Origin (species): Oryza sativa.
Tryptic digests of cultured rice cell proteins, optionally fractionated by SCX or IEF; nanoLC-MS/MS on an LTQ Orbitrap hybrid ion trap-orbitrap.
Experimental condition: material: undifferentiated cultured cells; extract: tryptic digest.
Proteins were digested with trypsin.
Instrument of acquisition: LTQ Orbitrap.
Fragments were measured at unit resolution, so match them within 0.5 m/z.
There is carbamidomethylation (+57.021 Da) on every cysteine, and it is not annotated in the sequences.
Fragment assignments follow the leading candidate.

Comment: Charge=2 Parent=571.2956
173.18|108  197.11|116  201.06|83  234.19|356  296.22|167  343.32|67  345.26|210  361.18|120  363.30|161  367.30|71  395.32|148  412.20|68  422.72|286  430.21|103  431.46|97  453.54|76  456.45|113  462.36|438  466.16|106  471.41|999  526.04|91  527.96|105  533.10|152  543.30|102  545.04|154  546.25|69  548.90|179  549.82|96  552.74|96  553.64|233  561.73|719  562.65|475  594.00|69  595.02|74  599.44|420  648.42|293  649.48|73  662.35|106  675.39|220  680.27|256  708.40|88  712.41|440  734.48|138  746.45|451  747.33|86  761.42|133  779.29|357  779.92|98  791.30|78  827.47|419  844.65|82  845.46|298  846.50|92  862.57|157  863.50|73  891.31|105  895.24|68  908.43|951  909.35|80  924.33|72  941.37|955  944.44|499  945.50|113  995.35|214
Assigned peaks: y2 +SK = 234.19 | y3 +E = 363.30 | y4 +V = 462.36 | y5 +H = 599.44 | y6 +L = 712.41 | y7 +D = 827.47 | y8 +N = 941.37 | y8(2+) = 471.41 | y9(2+) +L = 527.96 | b2 +SL = 201.06 | b4 +ND = 430.21 | b5 +L = 543.30 | b6 +H = 680.27 | b7 +V = 779.29 | b8 +E = 908.43 | b9 +S = 995.35 | y3-H2O = 345.26 | y8-NH3 = 924.33 | b4-H2O = 412.20 | b6-H2O = 662.35 | b7-H2O = 761.42 | a2 = 173.18 | b8 isotope = 909.35
Leading candidate: SLNDLHVESK (confident, 99%)
Explained intensity: 51%; Neutral mass: 1140.577 Da